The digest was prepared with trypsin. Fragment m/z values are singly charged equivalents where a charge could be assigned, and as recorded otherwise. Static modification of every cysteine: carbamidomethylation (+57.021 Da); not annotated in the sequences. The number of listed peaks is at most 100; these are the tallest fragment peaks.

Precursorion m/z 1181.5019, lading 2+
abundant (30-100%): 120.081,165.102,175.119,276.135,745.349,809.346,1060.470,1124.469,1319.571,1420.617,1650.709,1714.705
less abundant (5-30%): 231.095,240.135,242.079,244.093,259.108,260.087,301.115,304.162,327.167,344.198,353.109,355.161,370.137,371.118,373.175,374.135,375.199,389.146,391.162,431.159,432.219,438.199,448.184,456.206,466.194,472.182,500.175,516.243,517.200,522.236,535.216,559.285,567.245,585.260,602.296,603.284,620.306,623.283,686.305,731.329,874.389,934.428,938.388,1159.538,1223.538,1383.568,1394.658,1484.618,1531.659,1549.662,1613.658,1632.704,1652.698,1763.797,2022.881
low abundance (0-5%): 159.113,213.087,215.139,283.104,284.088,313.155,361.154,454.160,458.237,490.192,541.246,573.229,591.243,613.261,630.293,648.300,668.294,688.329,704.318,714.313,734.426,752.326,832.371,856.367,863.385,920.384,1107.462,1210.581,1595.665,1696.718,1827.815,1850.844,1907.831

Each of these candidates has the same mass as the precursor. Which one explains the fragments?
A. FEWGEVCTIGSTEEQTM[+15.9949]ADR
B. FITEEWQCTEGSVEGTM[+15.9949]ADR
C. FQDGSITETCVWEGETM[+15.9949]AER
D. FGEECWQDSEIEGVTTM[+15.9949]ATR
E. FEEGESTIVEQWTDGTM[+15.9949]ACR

C, namely FQDGSITETCVWEGETM[+15.9949]AER.

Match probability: 99%
What each peak is: y1 175.119, y2 304.162, y3 375.199, y4 522.236, y5 623.283, y6 752.326, y7 809.346, y8 938.388, y9 1124.469, y10 1223.538, y11 1383.568, y12 1484.618, y13 1613.658, y14 1714.705, b2 276.135, b3 391.162, b4 448.184, b5 535.216, b6 648.300, y4-64 458.237, y5-64 559.285, y6-64 688.329, y7-64 745.349, y8-64 874.389, y8-18 920.384, y9-64 1060.470, y10-64 1159.538, y11-64 1319.571, y12-64 1420.617, y13-64 1549.662, y14-64 1650.709, y15-64 1763.797, y18-64 2022.881, b2-17 259.108, b3-17 374.135, b4-17 431.159, b5-18 517.200, b6-18 630.293, a6 620.306, int(IT) 215.139, int(DGS-18) 242.079, int(QD) 244.093, int(DGS) 260.087, int(QDG) 301.115, int(TCV) 361.154, int(DGSI) 373.175, imm. F 120.081